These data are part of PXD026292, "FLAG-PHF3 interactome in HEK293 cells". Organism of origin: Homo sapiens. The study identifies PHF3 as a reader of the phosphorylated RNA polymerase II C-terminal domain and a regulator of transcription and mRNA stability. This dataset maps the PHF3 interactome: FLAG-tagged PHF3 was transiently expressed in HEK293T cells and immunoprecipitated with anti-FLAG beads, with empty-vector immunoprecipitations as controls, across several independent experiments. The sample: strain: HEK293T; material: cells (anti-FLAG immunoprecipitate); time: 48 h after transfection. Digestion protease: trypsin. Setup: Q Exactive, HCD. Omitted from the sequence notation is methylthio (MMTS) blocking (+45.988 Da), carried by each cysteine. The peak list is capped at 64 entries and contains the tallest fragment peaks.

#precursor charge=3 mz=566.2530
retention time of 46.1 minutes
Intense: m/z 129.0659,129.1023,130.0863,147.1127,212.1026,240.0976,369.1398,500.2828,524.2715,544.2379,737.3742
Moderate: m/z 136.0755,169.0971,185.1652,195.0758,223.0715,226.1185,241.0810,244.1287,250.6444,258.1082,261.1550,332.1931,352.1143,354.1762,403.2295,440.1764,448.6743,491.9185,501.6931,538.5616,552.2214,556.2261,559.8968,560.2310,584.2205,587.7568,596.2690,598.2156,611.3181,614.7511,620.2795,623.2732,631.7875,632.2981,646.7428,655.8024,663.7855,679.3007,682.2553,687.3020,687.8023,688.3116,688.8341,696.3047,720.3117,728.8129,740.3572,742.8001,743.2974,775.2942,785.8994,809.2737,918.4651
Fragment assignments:
129.10: y1-H2O
130.09: y1-NH3
147.11: y1
240.10: b2-H2O
241.08: b2-NH3
244.13: y2-NH3
250.64: y5²⁺
258.11: b2
261.16: y2
332.19: y3
354.18: internal PAAN
369.14: b3-H2O
403.23: y4
440.18: b4-H2O
500.28: y5
611.32: y6-H2O
620.28: y11²⁺
655.80: y12²⁺
740.36: y7-NH3
809.27: b7-H2O
Match: EQEAAM(+15.99)EIQEPAANK + a sodium ion in place of a proton (+21.982 Da) (site open) - 0.90
Protein match: PHD finger protein 3 (PHF3, Q92576)
Position in protein: 1069-1083